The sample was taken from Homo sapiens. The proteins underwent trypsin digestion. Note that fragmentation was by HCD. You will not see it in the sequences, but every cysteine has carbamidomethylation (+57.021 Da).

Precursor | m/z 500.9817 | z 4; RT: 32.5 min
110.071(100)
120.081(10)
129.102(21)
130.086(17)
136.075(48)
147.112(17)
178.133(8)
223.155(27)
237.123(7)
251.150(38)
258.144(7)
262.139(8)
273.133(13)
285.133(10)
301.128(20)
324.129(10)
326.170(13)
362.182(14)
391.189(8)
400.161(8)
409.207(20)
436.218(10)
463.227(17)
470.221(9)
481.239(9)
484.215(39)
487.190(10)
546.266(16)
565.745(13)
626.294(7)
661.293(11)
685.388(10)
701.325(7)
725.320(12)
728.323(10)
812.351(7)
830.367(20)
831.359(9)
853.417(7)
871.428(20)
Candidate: HLQ(deam)TYGEHYPLDHFDK, 99%
Calculated monoisotopic mass: 1999.9064 Da; Matched intensity: 92%; Cleavages seen: 11 of 15; From protein: 2-oxoisovalerate dehydrogenase subunit alpha, mitochondrial (BCKDHA, P12694); Organism: Homo sapiens; Stretches of unproven order: H1-L2, Q3-T4, Y5-G6, P10-L11
Peak labels: 110.071 H immonium, 136.075 Y immonium, 484.215 b_8++, 251.150 b_2, 223.155 a_2, 129.102 y_1-H2O, 301.128 HY internal, 830.367 b_7, 871.428 y_7, 409.207 y_3, 130.086 y_1-NH3, 147.112 y_1, 463.227 b_4-H2O, 546.266 y_4, 362.182 b_3-H2O, 273.133 HY-CO internal, 565.745 b_9++, 326.170 PLD internal, 725.320 PLDHFD internal, 661.293 y_5, 120.081 F immonium, 487.190 YGEH internal, 728.323 b_12++, 324.129 GEH internal, 285.133 HF internal, 436.218 y_7++, 481.239 b_4, 262.139 y_2, 400.161 DHF internal, 391.189 y_9+++, 853.417 y_7-H2O, 626.294 b_5-H2O, 701.325 b_6, 812.351 b_7-H2O